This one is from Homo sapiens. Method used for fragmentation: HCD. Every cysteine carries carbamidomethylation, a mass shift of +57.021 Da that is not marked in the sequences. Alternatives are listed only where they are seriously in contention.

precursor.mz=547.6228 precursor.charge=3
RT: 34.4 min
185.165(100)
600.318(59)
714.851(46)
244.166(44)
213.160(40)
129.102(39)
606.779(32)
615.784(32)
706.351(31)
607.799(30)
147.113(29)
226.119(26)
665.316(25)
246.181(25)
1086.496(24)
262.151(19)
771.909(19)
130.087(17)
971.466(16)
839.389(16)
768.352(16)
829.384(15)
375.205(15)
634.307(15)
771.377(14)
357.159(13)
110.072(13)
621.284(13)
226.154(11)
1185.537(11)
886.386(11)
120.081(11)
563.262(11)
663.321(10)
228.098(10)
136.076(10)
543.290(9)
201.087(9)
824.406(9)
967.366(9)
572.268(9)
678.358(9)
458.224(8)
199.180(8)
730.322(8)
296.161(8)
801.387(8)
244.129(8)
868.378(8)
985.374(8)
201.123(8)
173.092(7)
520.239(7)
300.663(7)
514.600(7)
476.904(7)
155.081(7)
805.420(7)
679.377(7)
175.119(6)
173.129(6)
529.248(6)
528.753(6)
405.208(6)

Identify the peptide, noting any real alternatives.
VIVDKDFSHPQMPK - 0.99

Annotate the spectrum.
147.113 y1, 244.166 y2, 375.205 y3, 600.318 y5, 300.663 y5²⁺, 824.406 y7, 1086.496 y9, 607.799 y10²⁺, 665.316 y11²⁺, 714.851 y12²⁺, 476.904 y12³⁺, 514.600 y13³⁺, 213.160 b2, 129.102 y1-H2O, 130.087 y1-NH3, 226.154 y2-H2O, 185.165 a2, 226.119 internal-PQ, 244.129 internal-DK, 357.159 internal-PQM, 458.224 internal-VDKD, 110.072 immonium H, 120.081 immonium F